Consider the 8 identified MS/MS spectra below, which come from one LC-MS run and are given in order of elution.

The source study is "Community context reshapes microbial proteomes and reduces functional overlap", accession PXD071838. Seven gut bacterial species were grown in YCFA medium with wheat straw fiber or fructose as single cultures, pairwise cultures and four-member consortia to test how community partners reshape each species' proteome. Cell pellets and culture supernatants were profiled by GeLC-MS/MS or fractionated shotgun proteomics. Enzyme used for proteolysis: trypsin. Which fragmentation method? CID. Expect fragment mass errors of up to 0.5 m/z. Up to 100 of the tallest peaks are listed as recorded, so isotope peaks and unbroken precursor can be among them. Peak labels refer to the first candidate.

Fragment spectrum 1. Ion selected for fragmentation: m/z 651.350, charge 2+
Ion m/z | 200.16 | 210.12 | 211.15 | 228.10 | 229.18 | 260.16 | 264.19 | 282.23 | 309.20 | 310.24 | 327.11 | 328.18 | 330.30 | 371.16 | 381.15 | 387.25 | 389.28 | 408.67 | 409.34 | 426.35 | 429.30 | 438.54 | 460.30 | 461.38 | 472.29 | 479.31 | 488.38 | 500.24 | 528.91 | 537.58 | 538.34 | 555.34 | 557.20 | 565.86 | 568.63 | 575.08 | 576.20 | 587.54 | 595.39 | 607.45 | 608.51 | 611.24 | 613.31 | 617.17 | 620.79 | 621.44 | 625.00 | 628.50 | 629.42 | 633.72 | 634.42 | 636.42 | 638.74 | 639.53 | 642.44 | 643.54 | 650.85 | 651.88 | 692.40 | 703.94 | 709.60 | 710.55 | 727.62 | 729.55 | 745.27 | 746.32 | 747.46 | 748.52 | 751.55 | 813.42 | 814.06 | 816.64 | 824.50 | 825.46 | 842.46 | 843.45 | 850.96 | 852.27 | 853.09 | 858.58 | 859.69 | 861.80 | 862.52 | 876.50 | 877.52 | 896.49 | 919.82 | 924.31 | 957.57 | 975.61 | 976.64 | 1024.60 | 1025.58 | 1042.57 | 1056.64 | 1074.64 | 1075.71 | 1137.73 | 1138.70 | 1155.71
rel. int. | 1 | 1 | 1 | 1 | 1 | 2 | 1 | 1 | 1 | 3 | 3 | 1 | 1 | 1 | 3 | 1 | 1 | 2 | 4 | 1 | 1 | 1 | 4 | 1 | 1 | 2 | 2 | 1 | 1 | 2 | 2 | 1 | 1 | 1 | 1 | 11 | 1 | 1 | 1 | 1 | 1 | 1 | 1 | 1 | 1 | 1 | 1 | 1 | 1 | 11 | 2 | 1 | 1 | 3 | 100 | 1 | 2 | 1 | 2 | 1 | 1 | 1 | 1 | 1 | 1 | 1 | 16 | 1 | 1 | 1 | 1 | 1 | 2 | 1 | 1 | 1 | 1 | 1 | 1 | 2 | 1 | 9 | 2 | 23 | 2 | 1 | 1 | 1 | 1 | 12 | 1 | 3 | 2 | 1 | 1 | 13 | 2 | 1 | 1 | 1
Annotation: y2 (260.16), b3-NH3 (310.24), b3 (327.11), b4-NH3 (409.34), y4 (460.30), y4+i (461.38), y5 (575.08), y5+i (576.20), b6-NH3 (639.53), parent-H2O(2+) (642.44), y7 (747.46), y7+i (748.52), b8-H2O (824.50), y8 (876.50), y8+i (877.52), y9 (975.61), y9+i (976.64), b10-H2O (1024.60), b10-H2O+i (1025.58), y10 (1074.64), y10+i (1075.71)
Sequence: QVVVETADAEIK, probability 99%

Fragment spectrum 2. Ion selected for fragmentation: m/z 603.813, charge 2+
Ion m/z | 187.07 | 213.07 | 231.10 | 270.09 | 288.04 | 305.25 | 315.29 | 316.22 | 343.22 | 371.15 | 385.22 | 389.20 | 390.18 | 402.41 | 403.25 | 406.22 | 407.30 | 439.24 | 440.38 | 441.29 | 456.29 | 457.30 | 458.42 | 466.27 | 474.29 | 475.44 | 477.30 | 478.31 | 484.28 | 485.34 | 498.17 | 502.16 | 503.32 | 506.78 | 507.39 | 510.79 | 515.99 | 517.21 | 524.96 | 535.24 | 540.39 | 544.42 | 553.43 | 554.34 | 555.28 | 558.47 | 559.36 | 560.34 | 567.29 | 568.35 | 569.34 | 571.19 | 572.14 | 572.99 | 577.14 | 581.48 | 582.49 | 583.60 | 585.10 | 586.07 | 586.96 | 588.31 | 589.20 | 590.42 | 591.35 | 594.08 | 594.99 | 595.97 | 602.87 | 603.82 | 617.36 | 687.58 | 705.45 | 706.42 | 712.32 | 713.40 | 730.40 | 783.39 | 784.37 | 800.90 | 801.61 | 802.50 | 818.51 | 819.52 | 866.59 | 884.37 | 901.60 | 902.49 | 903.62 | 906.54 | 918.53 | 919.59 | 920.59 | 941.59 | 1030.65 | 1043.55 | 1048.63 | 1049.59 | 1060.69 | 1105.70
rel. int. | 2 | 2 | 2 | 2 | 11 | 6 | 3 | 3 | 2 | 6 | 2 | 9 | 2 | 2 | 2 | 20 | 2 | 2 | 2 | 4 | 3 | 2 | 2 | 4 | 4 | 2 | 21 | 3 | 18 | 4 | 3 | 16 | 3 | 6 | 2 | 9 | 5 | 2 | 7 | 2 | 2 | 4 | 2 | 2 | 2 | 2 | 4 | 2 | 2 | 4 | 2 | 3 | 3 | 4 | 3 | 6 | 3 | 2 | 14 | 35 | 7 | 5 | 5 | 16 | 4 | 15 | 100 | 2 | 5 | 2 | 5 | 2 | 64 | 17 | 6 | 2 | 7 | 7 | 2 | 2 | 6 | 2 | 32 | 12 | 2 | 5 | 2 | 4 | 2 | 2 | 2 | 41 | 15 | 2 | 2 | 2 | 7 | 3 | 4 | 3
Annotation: b3 (288.04), y3 (305.25), b4-H2O (371.15), b4 (389.20), b4+i (390.18), y4 (406.22), y4+i (407.30), a5 (474.29), y5 (477.30), y5+i (478.31), b5-H2O (484.28), b5-H2O+i (485.34), b5 (502.16), b5+i (503.32), y6 (590.42), y6+i (591.35), parent-H2O(2+) (594.99), b6 (617.36), y7 (705.45), y7+i (706.42), b7-H2O (712.32), b7-H2O+i (713.40), b7 (730.40), b8-H2O (783.39), b8-H2O+i (784.37), y8 (818.51), y8+i (819.52), y9-H2O (901.60), y9 (919.59), y9+i (920.59), y10 (1048.63), y10+i (1049.59), b11 (1060.69), y11 (1105.70)
Sequence: TGETLDLATGTK, probability 99%

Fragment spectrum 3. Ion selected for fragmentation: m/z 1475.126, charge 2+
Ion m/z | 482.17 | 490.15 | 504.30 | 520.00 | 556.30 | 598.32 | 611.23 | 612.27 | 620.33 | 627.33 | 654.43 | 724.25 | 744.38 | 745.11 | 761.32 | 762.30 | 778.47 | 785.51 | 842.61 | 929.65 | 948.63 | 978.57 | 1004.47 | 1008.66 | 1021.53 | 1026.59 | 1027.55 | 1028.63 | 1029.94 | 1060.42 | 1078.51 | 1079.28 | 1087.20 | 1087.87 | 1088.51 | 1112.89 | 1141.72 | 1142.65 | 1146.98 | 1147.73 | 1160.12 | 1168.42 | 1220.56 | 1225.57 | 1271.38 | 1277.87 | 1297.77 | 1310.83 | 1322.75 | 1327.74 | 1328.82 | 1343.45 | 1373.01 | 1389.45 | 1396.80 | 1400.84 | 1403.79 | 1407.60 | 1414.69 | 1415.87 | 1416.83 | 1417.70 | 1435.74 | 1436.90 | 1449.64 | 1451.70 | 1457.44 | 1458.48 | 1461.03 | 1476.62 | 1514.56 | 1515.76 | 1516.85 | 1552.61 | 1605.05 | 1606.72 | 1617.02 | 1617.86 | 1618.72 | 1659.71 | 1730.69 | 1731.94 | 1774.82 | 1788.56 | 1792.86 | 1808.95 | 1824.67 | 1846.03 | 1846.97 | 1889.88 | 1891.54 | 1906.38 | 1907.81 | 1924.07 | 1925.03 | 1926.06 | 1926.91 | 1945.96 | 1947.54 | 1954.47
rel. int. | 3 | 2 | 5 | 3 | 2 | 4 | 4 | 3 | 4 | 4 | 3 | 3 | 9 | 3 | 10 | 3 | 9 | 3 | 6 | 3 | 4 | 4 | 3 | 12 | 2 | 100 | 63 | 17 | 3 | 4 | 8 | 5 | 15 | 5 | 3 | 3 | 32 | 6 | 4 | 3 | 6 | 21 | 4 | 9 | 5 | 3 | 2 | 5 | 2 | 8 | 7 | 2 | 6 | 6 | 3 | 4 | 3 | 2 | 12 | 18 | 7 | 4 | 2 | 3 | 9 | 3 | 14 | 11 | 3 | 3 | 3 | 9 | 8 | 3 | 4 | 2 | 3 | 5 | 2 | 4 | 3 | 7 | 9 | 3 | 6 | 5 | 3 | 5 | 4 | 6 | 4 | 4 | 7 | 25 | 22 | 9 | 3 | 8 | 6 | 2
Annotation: b6-NH3 (598.32), b7-NH3 (761.32), b7-NH3+i (762.30), b7 (778.47), y7 (785.51), y8 (842.61), y9 (929.65), b9 (1004.47), y10-H2O (1008.66), y10 (1026.59), y10+i (1027.55), b10-NH3 (1088.51), y11 (1141.72), y11+i (1142.65), y21(2+) (1168.42), y12 (1327.74), y12+i (1328.82), y13-H2O (1396.80), y13 (1414.69), y14 (1515.76), y14+i (1516.85), b16 (1808.95), b17 (1924.07), b17+i (1925.03), y18 (1945.96)
Sequence: GDDNVNYPETNNTTSWDPSGSSTYTAR, probability 99%

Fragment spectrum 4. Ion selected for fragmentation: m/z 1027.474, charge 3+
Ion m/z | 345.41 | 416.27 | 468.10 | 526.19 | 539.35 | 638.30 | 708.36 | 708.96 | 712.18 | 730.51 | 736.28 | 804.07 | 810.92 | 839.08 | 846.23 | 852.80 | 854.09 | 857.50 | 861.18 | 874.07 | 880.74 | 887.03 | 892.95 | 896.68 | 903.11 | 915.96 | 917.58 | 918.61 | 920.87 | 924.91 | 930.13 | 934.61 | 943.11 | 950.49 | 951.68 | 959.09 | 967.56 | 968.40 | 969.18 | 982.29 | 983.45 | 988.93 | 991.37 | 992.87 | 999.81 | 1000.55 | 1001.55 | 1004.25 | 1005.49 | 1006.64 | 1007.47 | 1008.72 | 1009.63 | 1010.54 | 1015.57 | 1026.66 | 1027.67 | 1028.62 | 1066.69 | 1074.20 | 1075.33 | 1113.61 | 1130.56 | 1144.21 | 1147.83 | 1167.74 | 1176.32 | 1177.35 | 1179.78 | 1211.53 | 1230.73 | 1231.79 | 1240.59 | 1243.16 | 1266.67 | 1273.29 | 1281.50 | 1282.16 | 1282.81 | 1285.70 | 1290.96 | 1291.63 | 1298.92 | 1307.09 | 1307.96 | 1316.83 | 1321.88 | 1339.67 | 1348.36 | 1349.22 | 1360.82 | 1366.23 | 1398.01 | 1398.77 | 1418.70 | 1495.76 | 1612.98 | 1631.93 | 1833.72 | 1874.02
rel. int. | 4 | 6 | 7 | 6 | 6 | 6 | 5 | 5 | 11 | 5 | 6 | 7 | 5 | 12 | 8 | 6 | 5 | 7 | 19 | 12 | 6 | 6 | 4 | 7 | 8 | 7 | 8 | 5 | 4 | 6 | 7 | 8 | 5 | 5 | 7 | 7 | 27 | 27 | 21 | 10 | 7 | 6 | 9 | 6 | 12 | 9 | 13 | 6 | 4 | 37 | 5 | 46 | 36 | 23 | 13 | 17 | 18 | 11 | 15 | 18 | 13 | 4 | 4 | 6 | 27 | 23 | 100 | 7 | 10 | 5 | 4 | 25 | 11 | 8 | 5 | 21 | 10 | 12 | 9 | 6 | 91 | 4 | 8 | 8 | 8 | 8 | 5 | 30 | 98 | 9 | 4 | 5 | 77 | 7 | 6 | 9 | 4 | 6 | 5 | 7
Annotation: y12(2+) (708.36), b7-H2O (712.18), b7 (730.51), y23(3+) (861.18), y17(2+) (967.56), y9 (1066.69), y19(2+) (1074.20), y20(2+) (1147.83), y21(2+) (1176.32), y10 (1179.78), y23(2+) (1290.96), y24(2+) (1348.36), y25(2+) (1398.01)
Sequence: ASQVDTQGM[Oxidation]NVTSDSQHVIDEGNEYLVK, probability 90%

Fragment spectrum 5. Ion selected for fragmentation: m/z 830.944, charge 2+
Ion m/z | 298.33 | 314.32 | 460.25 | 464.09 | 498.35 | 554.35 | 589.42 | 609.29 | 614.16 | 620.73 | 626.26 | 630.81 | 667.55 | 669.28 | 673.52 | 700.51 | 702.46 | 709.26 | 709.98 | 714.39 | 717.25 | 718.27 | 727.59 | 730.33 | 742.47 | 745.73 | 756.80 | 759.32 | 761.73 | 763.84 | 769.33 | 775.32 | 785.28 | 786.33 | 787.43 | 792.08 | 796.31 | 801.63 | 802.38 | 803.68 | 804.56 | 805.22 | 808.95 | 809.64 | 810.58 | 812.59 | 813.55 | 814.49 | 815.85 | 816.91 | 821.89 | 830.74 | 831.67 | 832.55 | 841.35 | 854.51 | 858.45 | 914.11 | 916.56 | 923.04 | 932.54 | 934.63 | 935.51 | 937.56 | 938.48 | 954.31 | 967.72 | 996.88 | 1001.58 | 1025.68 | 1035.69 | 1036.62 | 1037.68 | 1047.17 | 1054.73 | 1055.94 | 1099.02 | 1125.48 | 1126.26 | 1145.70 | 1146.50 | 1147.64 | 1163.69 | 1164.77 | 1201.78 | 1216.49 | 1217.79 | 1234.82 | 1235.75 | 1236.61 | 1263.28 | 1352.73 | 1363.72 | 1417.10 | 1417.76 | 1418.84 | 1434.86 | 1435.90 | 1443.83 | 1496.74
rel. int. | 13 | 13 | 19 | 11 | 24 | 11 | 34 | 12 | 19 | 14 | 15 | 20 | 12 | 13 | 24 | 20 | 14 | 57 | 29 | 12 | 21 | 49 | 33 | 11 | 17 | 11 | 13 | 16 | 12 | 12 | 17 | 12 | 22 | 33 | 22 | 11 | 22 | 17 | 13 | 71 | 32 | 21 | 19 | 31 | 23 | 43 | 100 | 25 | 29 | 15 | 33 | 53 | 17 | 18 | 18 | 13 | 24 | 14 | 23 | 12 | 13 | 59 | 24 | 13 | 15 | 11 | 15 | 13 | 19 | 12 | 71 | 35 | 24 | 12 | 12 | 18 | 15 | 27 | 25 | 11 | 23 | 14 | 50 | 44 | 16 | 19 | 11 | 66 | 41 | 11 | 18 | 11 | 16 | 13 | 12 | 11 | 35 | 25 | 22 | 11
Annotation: b3 (298.33), y3-NH3 (314.32), b5 (498.35), y5 (589.42), y6 (702.46), y13(2+) (718.27), b7 (727.59), y7 (803.68), y7+i (804.56), parent-H2O(2+) (821.89), y8 (934.63), y8+i (935.51), y9 (1035.69), y9+i (1036.62), b10-H2O (1054.73), y10-H2O (1145.70), y10 (1163.69), y10+i (1164.77), b11 (1201.78), y11-NH3 (1217.79), y11 (1234.82), y11+i (1235.75), y12 (1363.72), y13 (1434.86), y13+i (1435.90), b13 (1443.83)
Sequence: IIAEAQTMTLEELAK, probability 99%

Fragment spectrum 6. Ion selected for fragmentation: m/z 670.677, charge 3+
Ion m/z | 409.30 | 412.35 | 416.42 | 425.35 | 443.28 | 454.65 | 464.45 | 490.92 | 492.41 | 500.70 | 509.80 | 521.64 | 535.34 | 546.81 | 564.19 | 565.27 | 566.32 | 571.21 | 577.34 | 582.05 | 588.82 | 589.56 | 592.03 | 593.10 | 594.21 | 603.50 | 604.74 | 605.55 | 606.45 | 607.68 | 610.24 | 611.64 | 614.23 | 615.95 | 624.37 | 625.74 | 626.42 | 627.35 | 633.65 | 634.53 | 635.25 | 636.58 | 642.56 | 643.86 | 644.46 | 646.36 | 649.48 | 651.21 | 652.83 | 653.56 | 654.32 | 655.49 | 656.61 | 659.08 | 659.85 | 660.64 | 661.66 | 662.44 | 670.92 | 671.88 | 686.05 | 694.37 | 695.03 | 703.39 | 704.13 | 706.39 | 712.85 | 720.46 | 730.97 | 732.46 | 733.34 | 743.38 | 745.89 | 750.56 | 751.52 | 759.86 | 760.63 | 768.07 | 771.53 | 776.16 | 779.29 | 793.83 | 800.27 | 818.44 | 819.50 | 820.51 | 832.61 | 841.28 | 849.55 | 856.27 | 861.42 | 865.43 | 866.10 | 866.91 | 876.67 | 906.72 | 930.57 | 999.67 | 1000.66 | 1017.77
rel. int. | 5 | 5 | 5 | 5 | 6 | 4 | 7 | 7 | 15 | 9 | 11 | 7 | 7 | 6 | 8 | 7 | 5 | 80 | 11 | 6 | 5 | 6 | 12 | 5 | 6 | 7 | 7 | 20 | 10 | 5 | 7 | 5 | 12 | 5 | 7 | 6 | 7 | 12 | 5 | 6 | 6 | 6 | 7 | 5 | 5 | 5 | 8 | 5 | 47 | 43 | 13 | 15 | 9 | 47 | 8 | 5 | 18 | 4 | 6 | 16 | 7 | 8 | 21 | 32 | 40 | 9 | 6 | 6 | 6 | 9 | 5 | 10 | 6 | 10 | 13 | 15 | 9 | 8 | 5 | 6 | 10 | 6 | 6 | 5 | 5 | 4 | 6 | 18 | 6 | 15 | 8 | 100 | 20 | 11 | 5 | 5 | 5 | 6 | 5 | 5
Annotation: b5 (492.41), y4 (535.34), b6 (605.55), b6+i (606.45), y13(2+) (652.83), y14(2+) (703.39), b7 (706.39), y7-H2O (732.46), y7-H2O+i (733.34), y7 (750.56), y15(2+) (759.86), y8 (849.55), y17(2+) (865.43)
Sequence: [Gln->pyro-Glu]-QAVPLLTTDAPAVGTGMEQK, probability 90%

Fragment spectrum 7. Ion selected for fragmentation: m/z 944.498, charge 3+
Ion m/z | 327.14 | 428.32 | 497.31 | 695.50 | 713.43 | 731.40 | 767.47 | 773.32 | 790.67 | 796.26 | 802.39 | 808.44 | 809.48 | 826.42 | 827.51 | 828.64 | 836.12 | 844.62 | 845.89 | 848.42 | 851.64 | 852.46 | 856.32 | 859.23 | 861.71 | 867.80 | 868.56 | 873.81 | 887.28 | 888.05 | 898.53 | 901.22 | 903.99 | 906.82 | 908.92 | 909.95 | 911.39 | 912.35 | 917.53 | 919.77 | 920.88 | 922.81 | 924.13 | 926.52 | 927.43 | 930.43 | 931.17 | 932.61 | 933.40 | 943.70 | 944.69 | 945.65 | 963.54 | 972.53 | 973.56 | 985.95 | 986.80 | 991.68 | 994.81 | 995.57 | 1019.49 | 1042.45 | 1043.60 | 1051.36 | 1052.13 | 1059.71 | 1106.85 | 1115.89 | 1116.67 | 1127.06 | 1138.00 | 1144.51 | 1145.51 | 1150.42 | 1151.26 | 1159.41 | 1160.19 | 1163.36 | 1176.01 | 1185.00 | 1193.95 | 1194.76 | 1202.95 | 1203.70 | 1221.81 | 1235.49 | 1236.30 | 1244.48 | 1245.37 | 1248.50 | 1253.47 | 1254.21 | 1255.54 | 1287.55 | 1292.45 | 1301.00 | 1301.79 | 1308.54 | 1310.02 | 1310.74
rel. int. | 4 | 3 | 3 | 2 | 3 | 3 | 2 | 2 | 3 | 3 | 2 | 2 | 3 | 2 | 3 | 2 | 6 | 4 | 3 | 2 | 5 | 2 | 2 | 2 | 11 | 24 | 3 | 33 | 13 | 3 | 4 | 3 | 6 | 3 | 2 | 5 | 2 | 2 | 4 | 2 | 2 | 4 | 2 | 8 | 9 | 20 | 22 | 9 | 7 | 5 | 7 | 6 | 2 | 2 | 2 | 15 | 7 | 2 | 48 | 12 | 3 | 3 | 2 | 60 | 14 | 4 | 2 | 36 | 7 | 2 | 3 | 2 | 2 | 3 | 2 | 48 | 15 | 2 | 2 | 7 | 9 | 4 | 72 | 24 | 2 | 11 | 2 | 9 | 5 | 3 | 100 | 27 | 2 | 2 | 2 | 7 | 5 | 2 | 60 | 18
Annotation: b3 (327.14), b4 (428.32), b5-H2O (497.31), b7-H2O (713.43), b7 (731.40), b8-H2O (826.42), b8-NH3 (827.51), b8-NH3+i (828.64), b8 (844.62), y15(2+) (851.64), y24(3+) (873.81), y16(2+) (887.28), y17(2+) (930.43), y18-H2O(2+) or y18-NH3(2+) (985.95), y18(2+) (994.81), y19(2+) (1051.36), b10 (1059.71), y20(2+) (1115.89), y21(2+) (1159.41), y22-H2O(2+) or y22-NH3(2+) (1193.95), y22(2+) (1202.95), y23-H2O(2+) or y23-NH3(2+) (1244.48), y23(2+) (1253.47), y24(2+) (1310.02)
Sequence: NVLTSSEIQSADIIILAVDKNVEM[Oxidation]GR, probability 99%

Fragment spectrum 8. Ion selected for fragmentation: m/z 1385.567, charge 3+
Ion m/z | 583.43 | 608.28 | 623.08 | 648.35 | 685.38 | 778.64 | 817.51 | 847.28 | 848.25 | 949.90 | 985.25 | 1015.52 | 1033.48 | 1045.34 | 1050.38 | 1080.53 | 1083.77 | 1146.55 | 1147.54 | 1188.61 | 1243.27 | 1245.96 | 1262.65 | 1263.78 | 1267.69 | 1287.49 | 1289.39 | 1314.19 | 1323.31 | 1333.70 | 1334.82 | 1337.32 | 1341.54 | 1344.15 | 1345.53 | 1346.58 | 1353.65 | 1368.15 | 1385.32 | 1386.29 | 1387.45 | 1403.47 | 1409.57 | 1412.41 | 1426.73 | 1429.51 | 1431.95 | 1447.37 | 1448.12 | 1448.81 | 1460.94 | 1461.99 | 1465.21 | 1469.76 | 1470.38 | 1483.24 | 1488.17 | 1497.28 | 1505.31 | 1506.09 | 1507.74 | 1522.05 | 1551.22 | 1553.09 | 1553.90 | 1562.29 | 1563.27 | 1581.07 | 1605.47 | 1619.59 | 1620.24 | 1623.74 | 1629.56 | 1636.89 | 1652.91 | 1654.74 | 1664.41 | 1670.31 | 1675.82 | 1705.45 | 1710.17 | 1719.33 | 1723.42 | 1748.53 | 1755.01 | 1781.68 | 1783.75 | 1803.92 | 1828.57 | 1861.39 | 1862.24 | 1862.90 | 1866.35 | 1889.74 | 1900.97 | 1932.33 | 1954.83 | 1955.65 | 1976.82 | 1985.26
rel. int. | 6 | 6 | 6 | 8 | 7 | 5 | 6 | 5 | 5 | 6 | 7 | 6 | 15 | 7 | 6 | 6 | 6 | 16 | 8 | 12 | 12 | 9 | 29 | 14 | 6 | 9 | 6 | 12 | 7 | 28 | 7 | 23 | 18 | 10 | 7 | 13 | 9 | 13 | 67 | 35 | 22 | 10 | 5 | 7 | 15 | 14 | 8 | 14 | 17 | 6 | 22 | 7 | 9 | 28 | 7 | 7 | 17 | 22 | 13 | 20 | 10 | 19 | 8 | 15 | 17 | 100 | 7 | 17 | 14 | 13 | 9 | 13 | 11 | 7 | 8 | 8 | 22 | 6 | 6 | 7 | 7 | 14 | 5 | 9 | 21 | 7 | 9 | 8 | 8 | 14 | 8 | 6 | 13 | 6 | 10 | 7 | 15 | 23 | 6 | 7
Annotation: y10-H2O (1015.52), y10 (1033.48), b9 (1050.38), y11 (1146.55), y11+i (1147.54), b22(2+) (1245.96), b11 (1262.65), b11+i (1263.78), b12 (1333.70), b12+i (1334.82), y14 (1403.47), b13 (1448.81), b26(2+) (1469.76), b27(2+) (1505.31), b29(2+) (1619.59), b30(2+) (1654.74), b15-NH3 (1675.82)
Sequence: QKFDEESGELVADEDEFSDGFDDFDAAIDAQADDGIND, probability 90%